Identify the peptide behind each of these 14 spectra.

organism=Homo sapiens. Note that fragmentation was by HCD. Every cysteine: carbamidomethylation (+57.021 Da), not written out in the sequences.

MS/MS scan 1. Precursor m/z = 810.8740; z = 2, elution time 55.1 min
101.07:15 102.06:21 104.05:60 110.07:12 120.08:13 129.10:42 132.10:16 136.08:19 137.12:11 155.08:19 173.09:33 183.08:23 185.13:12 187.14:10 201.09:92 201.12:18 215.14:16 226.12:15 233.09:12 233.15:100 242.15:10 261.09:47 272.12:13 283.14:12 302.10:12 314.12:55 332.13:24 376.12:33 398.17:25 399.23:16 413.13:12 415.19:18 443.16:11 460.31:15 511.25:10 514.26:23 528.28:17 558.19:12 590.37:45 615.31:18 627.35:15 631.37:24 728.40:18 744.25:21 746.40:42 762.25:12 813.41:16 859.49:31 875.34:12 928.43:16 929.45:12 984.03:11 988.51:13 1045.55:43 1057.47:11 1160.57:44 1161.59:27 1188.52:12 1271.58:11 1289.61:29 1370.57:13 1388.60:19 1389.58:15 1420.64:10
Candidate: EAMEDGEIDGNKVTL
Probability correct: 99%
Other contenders: n/a
Elemental formula: C66H109N17O28S
Ion assignments: 102.06 a1, 104.05 Imm-M, 132.10 y1, 173.09 a2, 183.08 b2-18, 201.09 b2, 201.12 int VT, 215.14 y2-18, 233.09 int ME-28, 233.15 y2, 261.09 int ME, 302.10 int EDG, 314.12 b3-18, 332.13 b3, 376.12 int MED, 399.23 int GNKV, 415.19 int DGNK, 443.16 b4-18, 460.31 y4, 558.19 b5-18, 631.37 y6, 744.25 b7-18, 746.40 y7, 762.25 b7, 859.49 y8, 875.34 b8, 1045.55 y10, 1160.57 y11, 1289.61 y12, 1388.60 b13

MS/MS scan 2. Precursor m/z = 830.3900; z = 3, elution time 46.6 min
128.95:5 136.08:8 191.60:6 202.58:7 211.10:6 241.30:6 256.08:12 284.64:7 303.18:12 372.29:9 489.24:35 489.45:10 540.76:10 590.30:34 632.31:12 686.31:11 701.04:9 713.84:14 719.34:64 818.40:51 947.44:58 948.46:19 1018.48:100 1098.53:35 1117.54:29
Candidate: [Carbamyl]-HFVAQDTLECQVAEVETGEQR
Probability correct: 90%
Other contenders: n/a
Elemental formula: C103H161N31O39S
Ion assignments: 303.18 y2, 489.24 y4, 590.30 y5, 719.34 y6, 818.40 y7, 947.44 y8, 1018.48 y9, 1117.54 y10

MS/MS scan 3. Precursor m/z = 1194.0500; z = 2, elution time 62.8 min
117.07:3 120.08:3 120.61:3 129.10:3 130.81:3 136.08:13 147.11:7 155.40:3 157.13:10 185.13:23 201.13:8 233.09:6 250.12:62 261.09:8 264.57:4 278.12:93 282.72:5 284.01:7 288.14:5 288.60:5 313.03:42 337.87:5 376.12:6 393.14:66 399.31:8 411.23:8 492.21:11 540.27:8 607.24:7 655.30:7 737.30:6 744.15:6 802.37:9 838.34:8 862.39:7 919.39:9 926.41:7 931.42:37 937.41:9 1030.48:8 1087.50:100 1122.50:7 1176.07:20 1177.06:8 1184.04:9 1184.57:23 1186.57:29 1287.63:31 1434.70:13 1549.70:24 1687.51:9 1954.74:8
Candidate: [Carbamyl]-FRNYDVDFTVGVEFDEYTK
Probability correct: 99%
Other contenders: n/a
Elemental formula: C109H151N25O36
Ion assignments: 120.08 Imm-F, 129.10 y1-18, 136.08 Imm-Y, 147.11 y1, 393.14 int NYD, 411.23 y3, 492.21 int NYDV, 540.27 y4, 655.30 y5, 802.37 y6, 931.42 y7, 1030.48 y8, 1087.50 y9, 1186.57 y10, 1287.63 y11, 1434.70 y12, 1549.70 y13

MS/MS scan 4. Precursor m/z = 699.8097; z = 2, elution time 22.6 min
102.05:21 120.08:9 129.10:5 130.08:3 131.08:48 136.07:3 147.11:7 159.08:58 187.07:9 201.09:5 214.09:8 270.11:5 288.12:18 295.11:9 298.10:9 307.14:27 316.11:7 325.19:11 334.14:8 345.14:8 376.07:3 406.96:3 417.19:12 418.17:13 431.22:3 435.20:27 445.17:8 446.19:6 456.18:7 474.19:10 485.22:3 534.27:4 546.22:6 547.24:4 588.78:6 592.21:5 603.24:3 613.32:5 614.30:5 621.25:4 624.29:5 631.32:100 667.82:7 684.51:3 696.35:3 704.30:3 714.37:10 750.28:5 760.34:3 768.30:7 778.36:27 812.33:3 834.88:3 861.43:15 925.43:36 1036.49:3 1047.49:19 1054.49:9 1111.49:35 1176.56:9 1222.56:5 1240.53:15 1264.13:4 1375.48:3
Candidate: SAEGEFM[Oxidation]PVQCK
Probability correct: 90%
Other contenders: n/a
Elemental formula: C58H91N15O21S2
Ion assignments: 102.05 Imm-E, 120.08 Imm-F, 129.10 y1-18, 130.08 y1-17, 131.08 a2, 147.11 y1, 159.08 b2, 187.07 int EG, 201.09 int AE, 270.11 b3-18, 288.12 b3, 295.11 int FM[Oxidation], 298.10 int EGE-18, 307.14 y2, 316.11 int EGE, 325.19 int PVQ, 334.14 int GEF, 345.14 b4, 417.19 y3-18, 418.17 y3-17, 435.20 y3, 446.19 a5, 456.18 b5-18, 474.19 b5, 485.22 int PVQC, 534.27 y4, 547.24 y9-18^2+, 603.24 b6-18, 614.30 y5-17, 621.25 b6, 631.32 y5, 750.28 b7-18, 768.30 b7, 778.36 y6, 861.43 y7-64, 925.43 y7, 1047.49 y9-64, 1111.49 y9, 1240.53 y10

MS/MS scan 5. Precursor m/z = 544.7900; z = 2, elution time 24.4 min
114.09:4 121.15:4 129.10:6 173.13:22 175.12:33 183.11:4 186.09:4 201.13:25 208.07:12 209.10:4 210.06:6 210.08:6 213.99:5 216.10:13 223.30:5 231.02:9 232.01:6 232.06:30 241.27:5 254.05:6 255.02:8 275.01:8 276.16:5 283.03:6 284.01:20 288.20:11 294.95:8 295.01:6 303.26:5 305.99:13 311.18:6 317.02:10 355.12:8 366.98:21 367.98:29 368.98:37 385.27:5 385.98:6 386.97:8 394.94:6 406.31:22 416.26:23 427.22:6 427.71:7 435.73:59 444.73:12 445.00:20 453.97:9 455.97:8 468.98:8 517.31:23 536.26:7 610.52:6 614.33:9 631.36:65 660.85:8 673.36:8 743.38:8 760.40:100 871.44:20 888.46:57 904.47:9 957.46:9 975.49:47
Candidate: LSQENTQIR
Probability correct: 90%
Other contenders: n/a
Elemental formula: C44H77N15O17
Ion assignments: 173.13 a2, 175.12 y1, 183.11 b2-18, 201.13 b2, 216.10 int SQ, 288.20 y2, 311.18 b3-18, 416.26 y3, 435.73 y7-18^2+, 444.73 y7^2+, 517.31 y4, 614.33 y5-17, 631.36 y5, 743.38 y6-17, 760.40 y6, 871.44 y7-17, 888.46 y7, 975.49 y8

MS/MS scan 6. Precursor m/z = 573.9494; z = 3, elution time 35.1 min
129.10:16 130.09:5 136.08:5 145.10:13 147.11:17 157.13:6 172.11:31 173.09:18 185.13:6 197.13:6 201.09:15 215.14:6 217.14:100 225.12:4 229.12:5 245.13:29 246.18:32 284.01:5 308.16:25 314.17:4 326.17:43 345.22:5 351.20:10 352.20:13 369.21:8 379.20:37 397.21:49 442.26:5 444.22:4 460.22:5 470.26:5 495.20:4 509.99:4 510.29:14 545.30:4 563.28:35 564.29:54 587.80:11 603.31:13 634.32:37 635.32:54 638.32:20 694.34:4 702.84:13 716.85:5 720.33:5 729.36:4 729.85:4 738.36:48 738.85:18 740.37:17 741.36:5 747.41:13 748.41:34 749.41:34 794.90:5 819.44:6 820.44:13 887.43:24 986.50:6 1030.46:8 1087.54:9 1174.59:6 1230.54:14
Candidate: MLAETSTVFHQNDVK
Probability correct: 99%
Other contenders: n/a
Elemental formula: C74H118N20O25S
Ion assignments: 129.10 y1-18, 130.09 y1-17, 147.11 y1, 217.14 a2, 245.13 b2, 246.18 y2, 314.17 int LAE, 444.22 y7^2+, 495.20 int HQND, 587.80 y10^2+, 603.31 y5, 638.32 y11^2+, 702.84 y12^2+, 729.85 y13-17^2+, 738.36 y13^2+, 740.37 y6, 794.90 y14^2+, 887.43 y7, 986.50 y8, 1087.54 y9, 1174.59 y10

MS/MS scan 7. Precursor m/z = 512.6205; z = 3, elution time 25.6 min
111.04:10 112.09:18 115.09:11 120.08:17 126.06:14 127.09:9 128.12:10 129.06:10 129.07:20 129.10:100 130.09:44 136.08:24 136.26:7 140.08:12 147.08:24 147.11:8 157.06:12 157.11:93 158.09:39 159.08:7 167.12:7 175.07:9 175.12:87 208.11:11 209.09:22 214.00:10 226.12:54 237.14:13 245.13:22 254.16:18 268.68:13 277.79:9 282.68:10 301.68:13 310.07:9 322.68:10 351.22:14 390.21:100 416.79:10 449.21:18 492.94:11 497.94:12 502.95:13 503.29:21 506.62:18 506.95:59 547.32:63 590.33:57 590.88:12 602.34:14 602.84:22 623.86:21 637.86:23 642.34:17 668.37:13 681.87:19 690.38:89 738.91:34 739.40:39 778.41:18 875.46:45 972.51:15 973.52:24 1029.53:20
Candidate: RPPRGPPSTSLGASR
Probability correct: 99%
Other contenders: n/a
Elemental formula: C64H110N24O20
Ion assignments: 112.09 Imm-R-17, 129.07 int GA, 157.11 y1-18, 158.09 y1-17, 159.08 int AS, 175.12 y1, 237.14 b2-17, 245.13 y2-17, 254.16 b2, 282.68 b5^2+, 322.68 b6-17^2+, 351.22 b3, 390.21 y4, 503.29 y5, 506.62 parent-18^3+, 506.95 parent-17^3+, 547.32 b5-17, 590.33 y6, 602.34 b12^2+, 637.86 b13^2+, 681.87 y14-17^2+, 690.38 y14^2+, 778.41 y8, 875.46 y9, 972.51 y10, 1029.53 y11

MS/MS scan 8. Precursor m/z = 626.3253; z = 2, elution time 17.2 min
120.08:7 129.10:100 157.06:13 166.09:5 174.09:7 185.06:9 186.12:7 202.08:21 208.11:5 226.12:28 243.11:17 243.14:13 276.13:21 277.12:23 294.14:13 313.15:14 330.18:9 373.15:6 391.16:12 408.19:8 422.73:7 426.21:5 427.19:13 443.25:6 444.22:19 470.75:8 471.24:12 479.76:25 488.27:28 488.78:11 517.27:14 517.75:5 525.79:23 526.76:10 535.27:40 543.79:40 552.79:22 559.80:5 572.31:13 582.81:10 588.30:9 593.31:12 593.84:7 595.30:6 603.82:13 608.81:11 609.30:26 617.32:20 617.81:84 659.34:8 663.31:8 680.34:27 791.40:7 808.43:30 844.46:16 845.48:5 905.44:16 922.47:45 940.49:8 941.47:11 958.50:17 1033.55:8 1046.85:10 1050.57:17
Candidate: SNKNKSGKNQF
Probability correct: 99%
Other contenders: n/a
Elemental formula: C52H86N18O18
Ion assignments: 120.08 Imm-F, 166.09 y1, 174.09 a2, 185.06 b2-17, 186.12 int GK, 202.08 b2, 243.11 int NQ, 243.14 int NK, 276.13 y2-18, 277.12 y2-17, 294.14 y2, 313.15 b3-17, 330.18 b3, 391.16 y3-17, 408.19 y3, 422.73 b8^2+, 426.21 b4-18, 427.19 b4-17, 444.22 b4, 470.75 b9-18^2+, 471.24 b9-17^2+, 479.76 b9^2+, 517.27 y9-17^2+, 525.79 y9^2+, 535.27 b10-17^2+, 543.79 b10^2+, 572.31 b5, 582.81 y10^2+, 617.32 parent-18^2+, 617.81 parent-17^2+, 659.34 b6, 663.31 y6-17, 680.34 y6, 791.40 y7-17, 808.43 y7, 844.46 b8, 905.44 y8-17, 922.47 y8, 940.49 b9-18, 958.50 b9, 1033.55 y9-17, 1050.57 y9

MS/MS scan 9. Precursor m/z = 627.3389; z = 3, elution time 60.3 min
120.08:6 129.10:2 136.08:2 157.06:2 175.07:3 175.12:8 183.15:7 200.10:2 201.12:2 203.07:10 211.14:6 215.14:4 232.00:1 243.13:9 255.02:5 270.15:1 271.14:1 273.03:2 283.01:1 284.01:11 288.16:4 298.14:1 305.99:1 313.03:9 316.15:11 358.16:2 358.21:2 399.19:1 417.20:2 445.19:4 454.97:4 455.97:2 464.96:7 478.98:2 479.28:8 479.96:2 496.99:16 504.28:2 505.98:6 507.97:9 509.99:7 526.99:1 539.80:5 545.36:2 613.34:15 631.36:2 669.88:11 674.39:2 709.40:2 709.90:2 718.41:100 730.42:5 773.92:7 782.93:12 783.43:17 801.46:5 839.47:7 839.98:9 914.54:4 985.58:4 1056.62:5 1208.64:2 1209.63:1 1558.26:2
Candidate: SN[Deamidated]LEPLFAGYIETLRR
Probability correct: 99%
Other contenders: n/a
Elemental formula: C85H134N22O26
Ion assignments: 120.08 Imm-F, 136.08 Imm-Y, 175.07 a2, 175.12 y1, 183.15 int PL-28, 203.07 b2, 211.14 int PL, 215.14 int TL, 243.13 int LE, 288.16 a3, 298.14 b3-18, 316.15 b3, 358.16 int N[Deamidated]LE, 417.20 a4, 445.19 b4, 504.28 y8^2+, 539.80 y9^2+, 545.36 y4, 613.34 y10^2+, 669.88 y11^2+, 674.39 y5, 709.40 y12-18^2+, 709.90 y12-17^2+, 718.41 y12^2+, 773.92 y13-18^2+, 782.93 y13^2+, 783.43 y13^2+ M+1, 839.47 y14^2+, 839.98 y14^2+ M+1, 1208.64 y10-17

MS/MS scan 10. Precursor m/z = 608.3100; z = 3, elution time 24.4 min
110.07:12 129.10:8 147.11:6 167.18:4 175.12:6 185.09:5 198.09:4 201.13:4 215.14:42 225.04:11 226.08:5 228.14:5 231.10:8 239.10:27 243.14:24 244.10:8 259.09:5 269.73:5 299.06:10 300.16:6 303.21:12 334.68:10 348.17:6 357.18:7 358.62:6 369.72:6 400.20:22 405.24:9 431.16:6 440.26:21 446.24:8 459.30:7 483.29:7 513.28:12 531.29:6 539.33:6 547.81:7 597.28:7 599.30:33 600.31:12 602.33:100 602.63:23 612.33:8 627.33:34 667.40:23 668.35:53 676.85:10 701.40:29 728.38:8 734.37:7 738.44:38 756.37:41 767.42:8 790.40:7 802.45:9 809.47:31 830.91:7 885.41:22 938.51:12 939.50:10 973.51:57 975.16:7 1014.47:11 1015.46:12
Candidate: RQDLNEEEAAQVHGVK
Probability correct: 99%
Other contenders: n/a
Elemental formula: C75H123N25O28
Ion assignments: 110.07 Imm-H, 129.10 y1-18, 147.11 y1, 303.21 y3, 357.18 int QDL, 369.72 y7^2+, 400.20 b3, 405.24 y8^2+, 440.26 y4, 513.28 b4, 539.33 y5, 602.63 parent-17^3+, 627.33 b5, 667.40 y6, 728.38 a6, 738.44 y7, 756.37 b6, 809.47 y8, 885.41 b7, 938.51 y9, 1014.47 b8, 1015.46 b8 M+1

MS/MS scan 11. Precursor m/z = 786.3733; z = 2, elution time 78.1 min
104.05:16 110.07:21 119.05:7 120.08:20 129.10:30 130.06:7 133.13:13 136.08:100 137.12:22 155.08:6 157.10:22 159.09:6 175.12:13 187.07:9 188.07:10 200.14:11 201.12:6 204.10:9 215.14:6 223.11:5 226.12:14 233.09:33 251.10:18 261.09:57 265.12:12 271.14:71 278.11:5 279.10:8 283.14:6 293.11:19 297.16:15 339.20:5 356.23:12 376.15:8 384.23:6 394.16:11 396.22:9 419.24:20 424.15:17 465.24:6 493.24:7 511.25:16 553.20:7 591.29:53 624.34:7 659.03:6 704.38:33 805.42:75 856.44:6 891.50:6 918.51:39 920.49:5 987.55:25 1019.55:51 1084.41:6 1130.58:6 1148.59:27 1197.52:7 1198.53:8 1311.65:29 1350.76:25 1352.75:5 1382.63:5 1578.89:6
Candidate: MEYETLTLGDMIR
Probability correct: 99%
Other contenders: n/a
Elemental formula: C67H110N16O23S2
Ion assignments: 104.05 Imm-M, 136.08 Imm-Y, 175.12 y1, 215.14 int TL, 233.09 a2, 261.09 b2, 265.12 int EY-28, 293.11 int EY, 376.15 int YET-18, 394.16 int YET, 419.24 y3, 424.15 b3, 553.20 b4, 591.29 y5, 704.38 y6, 805.42 y7, 918.51 y8, 1019.55 y9, 1130.58 y10-18, 1148.59 y10, 1311.65 y11

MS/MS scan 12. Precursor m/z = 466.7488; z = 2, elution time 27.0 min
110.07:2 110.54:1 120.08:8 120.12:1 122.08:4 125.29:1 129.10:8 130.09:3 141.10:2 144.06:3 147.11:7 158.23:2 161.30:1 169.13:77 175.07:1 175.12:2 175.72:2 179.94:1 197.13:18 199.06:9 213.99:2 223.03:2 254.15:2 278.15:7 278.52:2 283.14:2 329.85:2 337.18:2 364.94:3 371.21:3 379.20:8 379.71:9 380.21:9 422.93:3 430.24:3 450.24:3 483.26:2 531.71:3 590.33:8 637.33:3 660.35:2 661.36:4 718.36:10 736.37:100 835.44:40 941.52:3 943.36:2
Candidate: PVGTQATMK
Probability correct: 99%
Other contenders: n/a
Elemental formula: C39H69N11O13S
Ion assignments: 129.10 y1-18, 130.09 y1-17, 147.11 y1, 169.13 a2, 197.13 b2, 254.15 b3, 278.15 y2, 337.18 b4-18, 379.20 y3, 450.24 y4, 483.26 b5, 637.33 b7-18, 718.36 y7-18, 736.37 y7, 835.44 y8

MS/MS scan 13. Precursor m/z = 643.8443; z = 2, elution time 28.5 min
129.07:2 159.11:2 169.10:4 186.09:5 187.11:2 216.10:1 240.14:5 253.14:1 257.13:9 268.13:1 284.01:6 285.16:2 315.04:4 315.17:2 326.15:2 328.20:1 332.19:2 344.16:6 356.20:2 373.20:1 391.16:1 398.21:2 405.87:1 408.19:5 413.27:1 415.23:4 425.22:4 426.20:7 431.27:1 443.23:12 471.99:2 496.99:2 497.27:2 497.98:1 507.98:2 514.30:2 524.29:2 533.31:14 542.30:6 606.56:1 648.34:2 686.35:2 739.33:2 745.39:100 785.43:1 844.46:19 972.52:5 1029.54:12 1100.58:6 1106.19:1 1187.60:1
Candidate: VSAGQVPDGSTLR
Probability correct: 99%
Other contenders: n/a
Elemental formula: C53H91N17O20
Ion assignments: 129.07 int AG, 159.11 a2, 169.10 b2-18, 186.09 int GQ, 187.11 b2, 216.10 int SAG, 240.14 b3-18, 257.13 int AGQ, 285.16 int GQV, 315.17 b4, 344.16 int SAGQ, 356.20 int AGQV, 373.20 y7^2+, 415.23 a5, 425.22 b5-18, 426.20 b5-17, 443.23 b5, 514.30 a6, 524.29 b6-18, 533.31 y5, 542.30 b6, 648.34 y6, 745.39 y7, 844.46 y8, 972.52 y9, 1029.54 y10, 1100.58 y11, 1187.60 y12

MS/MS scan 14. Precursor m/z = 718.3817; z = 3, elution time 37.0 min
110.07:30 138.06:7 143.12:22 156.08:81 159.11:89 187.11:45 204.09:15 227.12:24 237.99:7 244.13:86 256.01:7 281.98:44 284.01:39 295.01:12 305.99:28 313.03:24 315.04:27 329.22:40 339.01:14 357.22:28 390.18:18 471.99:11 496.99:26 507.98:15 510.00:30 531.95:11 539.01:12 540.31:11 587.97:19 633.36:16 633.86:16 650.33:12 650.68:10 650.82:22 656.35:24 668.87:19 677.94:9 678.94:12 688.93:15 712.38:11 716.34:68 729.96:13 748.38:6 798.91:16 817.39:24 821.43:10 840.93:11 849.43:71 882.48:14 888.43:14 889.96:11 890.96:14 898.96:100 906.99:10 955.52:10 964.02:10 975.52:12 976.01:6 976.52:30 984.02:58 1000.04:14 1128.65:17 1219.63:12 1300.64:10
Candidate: SVGIVTTTRVNHATPSAAYAH
Probability correct: 99%
Other contenders: n/a
Elemental formula: C93H149N29O30
Ion assignments: 110.07 Imm-H, 156.08 y1, 159.11 a2, 187.11 b2, 227.12 y2, 244.13 b3, 329.22 a4, 357.22 b4, 390.18 y3, 633.36 b12^2+, 633.86 b12^2+ M+1, 656.35 y19^3+, 668.87 b13^2+, 712.38 parent-18^3+, 716.34 y7, 748.38 y14^2+, 798.91 y15^2+, 817.39 y8, 840.93 y16-17^2+, 849.43 y16^2+, 882.48 b18^2+, 888.43 y9, 889.96 y17-18^2+, 898.96 y17^2+, 964.02 b19^2+, 984.02 y19^2+, 1128.65 b11